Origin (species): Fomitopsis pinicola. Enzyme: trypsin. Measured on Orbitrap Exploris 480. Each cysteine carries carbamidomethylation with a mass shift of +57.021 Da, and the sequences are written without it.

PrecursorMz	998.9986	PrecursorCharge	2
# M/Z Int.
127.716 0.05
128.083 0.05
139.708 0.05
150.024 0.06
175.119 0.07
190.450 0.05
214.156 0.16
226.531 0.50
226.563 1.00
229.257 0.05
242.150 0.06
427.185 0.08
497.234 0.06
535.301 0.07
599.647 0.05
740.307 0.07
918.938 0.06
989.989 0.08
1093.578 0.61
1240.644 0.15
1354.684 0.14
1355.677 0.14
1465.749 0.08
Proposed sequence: QLSDAQNFPQYAVNFVR
P(correct): 90%
Runners-up: none close
Chemical formula: C90H133N25O27 | Error: +1.2 ppm | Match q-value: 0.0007 | Precursor neutral mass: 1995.983 Da | Order not fixed by the main ion series: Q1-L2, S3-Q6, P9-V13, N14-V16
Peak annotations: y1 at 175.119 | a2 at 214.156 | b2 at 242.150 | b4-NH3 at 427.185 | b5-H2O at 497.234 | y4 at 535.301 | prec-H2O++ at 989.989 | y9 at 1093.578 | y10 at 1240.644 | y11 at 1354.684 | y11 iso1 at 1355.677